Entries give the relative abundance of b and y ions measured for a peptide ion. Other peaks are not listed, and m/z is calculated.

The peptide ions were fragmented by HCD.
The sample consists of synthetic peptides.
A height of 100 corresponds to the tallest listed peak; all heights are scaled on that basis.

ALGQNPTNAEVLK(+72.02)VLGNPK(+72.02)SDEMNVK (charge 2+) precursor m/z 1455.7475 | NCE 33
147.113	7	y(1)
185.128	10	b(2)
360.224	12	y(3)
370.208	5	b(4)
484.251	13	b(5)
491.265	10	y(4)
620.307	21	y(5)
735.334	12	y(6)
796.395	4	b(8)
822.366	26	y(7)
867.432	8	b(9)
908.480	6	y(15)++
996.474	4	b(10)
1022.482	5	y(8)
1095.543	7	b(11)
1119.535	100	y(9)
1208.627	6	b(12)
1233.578	22	y(10)
1290.599	73	y(11)
1403.683	58	y(12)
1408.743	6	b(13)
1502.752	28	y(13)
1702.868	17	y(14)
1815.952	16	y(15)
1915.021	4	y(16)

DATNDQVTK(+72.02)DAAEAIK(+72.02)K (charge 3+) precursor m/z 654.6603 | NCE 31
147.113	51	y(1)
187.071	63	b(2)
230.660	1	y(3)++
288.119	19	b(3)
347.229	100	y(2)
366.219	6	y(6)++
401.737	2	y(7)++
402.162	8	b(4)
459.251	3	y(8)++
460.313	28	y(3)
517.189	14	b(5)
523.243	8	b(9)++
531.350	62	y(4)
559.309	28	y(9)++
580.757	10	b(10)++
609.832	4	y(10)++
616.276	6	b(11)++
651.794	5	b(12)++
659.367	5	y(11)++
660.393	93	y(5)
716.315	6	b(13)++
723.396	1	y(12)++
731.430	79	y(6)
744.316	24	b(7)
802.467	43	y(7)
808.376	2	b(15)++
845.364	17	b(8)
917.494	64	y(8)
1045.480	2	b(9)
1117.610	13	y(9)
1160.507	6	b(10)
1218.658	15	y(10)
1231.544	1	b(11)
1302.581	3	b(12)
1317.726	1	y(11)

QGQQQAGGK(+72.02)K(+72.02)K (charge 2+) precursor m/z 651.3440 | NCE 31
147.113	28	y(1)
186.087	38	b(2)
314.146	25	b(3)
331.198	3	y(5)++
347.229	19	y(2)
442.204	4	b(4)
478.233	44	b(9)++
547.345	9	y(3)
570.263	27	b(5)
587.315	100	y(10)++
604.366	10	y(4)
661.388	58	y(5)
732.425	59	y(6)
860.484	8	y(7)
988.542	14	y(8)
1116.601	2	y(9)
1173.622	3	y(10)

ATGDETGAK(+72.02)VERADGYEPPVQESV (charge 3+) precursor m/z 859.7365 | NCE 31
118.086	44	y(1)
173.092	30	b(2)
205.118	73	y(2)
230.114	26	b(3)
334.161	15	y(3)
345.140	28	b(4)
452.206	1	b(9)++
462.219	14	y(4)
474.183	12	b(5)
561.288	1	y(5)
566.262	1	b(11)++
575.231	1	b(6)
632.252	5	b(7)
644.312	8	b(12)++
658.341	18	y(6)
679.831	2	b(13)++
703.289	17	b(8)
723.847	4	y(13)++
737.344	6	b(14)++
755.393	100	y(7)
765.855	21	b(15)++
847.387	18	b(16)++
884.436	7	y(8)
903.405	14	b(9)
911.908	36	b(17)++
960.435	10	b(18)++
1002.474	2	b(10)
1008.961	4	b(19)++
1058.495	33	b(20)++
1104.521	2	y(10)
1122.524	7	b(21)++
1131.516	1	b(11)
1174.548	1	y(21)++
1219.548	2	y(11)
1287.618	4	b(12)
1358.655	2	b(13)
1473.682	6	b(14)
1530.703	1	b(15)
1693.766	7	b(16)
1822.809	21	b(17)

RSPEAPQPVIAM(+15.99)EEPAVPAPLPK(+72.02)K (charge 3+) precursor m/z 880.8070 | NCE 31
147.113	27	y(1)
271.140	11	b(5)++
327.713	4	y(5)++
341.193	5	b(3)
347.229	4	y(2)
411.758	7	y(7)++
432.222	20	b(8)++
444.282	72	y(3)
470.236	34	b(4)
481.756	11	b(9)++
538.298	24	b(10)++
541.273	44	b(5)
545.337	12	y(10)++
557.366	3	y(4)
573.817	23	b(11)++
638.326	5	b(6)
647.335	6	b(12)++
654.419	38	y(5)
725.456	7	y(6)
766.384	39	b(7)
783.416	3	y(14)++
822.508	100	y(7)
860.422	17	b(16)++
921.577	9	y(8)
958.483	2	b(18)++
962.505	41	b(9)
992.614	3	y(9)
1042.528	4	b(20)++
1075.589	17	b(10)
1089.667	66	y(10)
1146.627	18	b(11)
1147.596	20	b(22)++
1247.654	3	b(23)++
1293.662	15	b(12)
1347.752	1	y(12)
1422.705	7	b(13)
1551.747	1	b(14)
1565.824	10	y(14)
1875.030	1	y(17)

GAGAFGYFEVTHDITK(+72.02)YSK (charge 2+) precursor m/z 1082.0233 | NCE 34
129.066	20	b(2)
147.113	100	y(1)
186.087	65	b(3)
234.145	35	y(2)
257.124	49	b(4)
397.208	47	y(3)
597.324	20	y(4)
698.372	35	y(5)
811.456	21	y(6)
926.483	23	y(7)
1063.542	34	y(8)
1164.589	57	y(9)
1263.658	23	y(10)
1392.701	24	y(11)
1539.769	36	y(12)
1702.832	20	y(13)

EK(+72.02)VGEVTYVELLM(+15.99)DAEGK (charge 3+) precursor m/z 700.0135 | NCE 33
147.113	25	y(1)
204.134	66	y(2)
330.166	38	b(2)
333.177	37	y(3)
404.214	33	y(4)
429.234	40	b(3)
486.256	23	b(4)
489.743	15	b(8)++
519.241	46	y(5)
539.277	18	b(9)++
615.298	29	b(5)
666.276	90	y(6)
714.367	30	b(6)
779.360	100	y(7)
815.415	64	b(7)
892.444	78	y(8)
978.478	50	b(8)
1021.487	89	y(9)
1120.555	28	y(10)
1206.589	15	b(10)

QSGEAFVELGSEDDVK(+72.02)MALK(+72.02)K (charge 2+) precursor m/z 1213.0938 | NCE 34
147.113	17	y(1)
216.098	27	b(2)
273.119	15	b(3)
347.229	100	y(2)
402.162	25	b(4)
460.313	50	y(3)
473.199	23	b(5)
531.350	81	y(4)
620.267	16	b(6)
662.391	77	y(5)
719.336	15	b(7)
848.378	15	b(8)
862.507	72	y(6)
961.463	6	b(9)
961.575	26	y(7)
1076.602	21	y(8)
1191.629	26	y(9)
1320.672	16	y(10)
1407.704	34	y(11)
1464.725	87	y(12)
1563.681	8	b(15)
1577.809	42	y(13)
1706.852	37	y(14)
1805.920	29	y(15)
1952.989	10	y(16)

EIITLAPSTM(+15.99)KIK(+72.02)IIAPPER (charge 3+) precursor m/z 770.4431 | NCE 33
175.119	48	y(1)
243.134	39	b(2)
398.240	7	y(7)++
498.267	83	y(4)
498.298	6	y(8)++
569.304	48	y(5)
682.388	39	y(6)
795.472	35	y(7)
995.588	100	y(8)
1108.672	18	y(9)

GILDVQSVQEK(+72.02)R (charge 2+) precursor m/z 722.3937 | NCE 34
171.113	41	b(2)
175.119	100	y(1)
284.197	17	b(3)
375.235	27	y(2)
399.224	23	b(4)
504.278	11	y(3)
632.336	33	y(4)
731.405	30	y(5)
818.437	98	y(6)
946.495	92	y(7)
1045.564	39	y(8)
1160.591	74	y(9)
1273.675	12	y(10)